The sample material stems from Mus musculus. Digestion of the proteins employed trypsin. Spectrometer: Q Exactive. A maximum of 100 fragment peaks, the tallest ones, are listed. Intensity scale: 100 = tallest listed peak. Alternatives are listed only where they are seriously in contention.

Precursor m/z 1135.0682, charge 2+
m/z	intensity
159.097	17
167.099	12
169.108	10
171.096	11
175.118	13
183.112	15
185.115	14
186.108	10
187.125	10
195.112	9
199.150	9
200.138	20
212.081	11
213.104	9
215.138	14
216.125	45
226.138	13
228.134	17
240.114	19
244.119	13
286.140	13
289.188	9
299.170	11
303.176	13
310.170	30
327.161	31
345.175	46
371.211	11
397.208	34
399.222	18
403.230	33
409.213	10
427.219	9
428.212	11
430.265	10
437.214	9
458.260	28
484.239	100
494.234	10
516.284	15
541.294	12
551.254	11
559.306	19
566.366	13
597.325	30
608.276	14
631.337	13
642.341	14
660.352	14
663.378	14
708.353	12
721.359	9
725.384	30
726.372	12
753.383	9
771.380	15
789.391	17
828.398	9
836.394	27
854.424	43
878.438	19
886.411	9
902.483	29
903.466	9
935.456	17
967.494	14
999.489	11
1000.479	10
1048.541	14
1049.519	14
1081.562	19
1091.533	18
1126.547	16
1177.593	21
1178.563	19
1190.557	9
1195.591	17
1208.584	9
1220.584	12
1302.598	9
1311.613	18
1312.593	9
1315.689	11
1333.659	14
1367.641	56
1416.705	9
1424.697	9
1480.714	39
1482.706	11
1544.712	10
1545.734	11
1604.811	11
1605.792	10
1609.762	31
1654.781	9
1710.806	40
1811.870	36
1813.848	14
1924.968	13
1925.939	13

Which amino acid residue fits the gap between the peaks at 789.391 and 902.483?
The distance between the peaks is 113.092, which fits the residue mass of leucine or isoleucine (L/I), 113.084.

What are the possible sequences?
SKELTTEID[+57.0215]NNIEQISSYK
Probability: 90%

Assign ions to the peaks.
397.208 = y3+ +SYK, 484.239 = y4+ +S, 597.325 = y5+ +I, 725.384 = y6+ +Q, 854.424 = y7+ +E, 967.494 = y8+ +I, 1081.562 = y9+ +N, 1195.591 = y10+ +N, 1367.641 = y11+ +D[+57.0215], 1480.714 = y12+ +I, 1609.762 = y13+ +E, 1710.806 = y14+ +T, 1811.870 = y15+ +T, 1924.968 = y16+ +L, 1091.533 = y18++ +KE, 345.175 = b3+ +SKE, 458.260 = b4+ +L, 559.306 = b5+ +T, 660.352 = b6+ +T, 789.391 = b7+ +E, 902.483 = b8+ +I, 1302.598 = b11+ +D[+57.0215]NN, 708.353 = b12++ +I, 1177.593 = y10-H2O+, 1178.563 = y10-NH3+, 327.161 = b3-H2O+, 541.294 = b5-H2O+, 642.341 = b6-H2O+, 771.380 = b7-H2O+, 1654.781 = b14-H2O+, 828.398 = b14-NH3++, 430.265 = a4+, 1126.547 = precursor-NH3++, 200.138 = internal-NI-CO, 215.138 = internal-LT, 228.134 = internal-NI, 286.140 = internal-ID[+57.0215]

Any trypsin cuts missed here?
Missed after K2; count 1.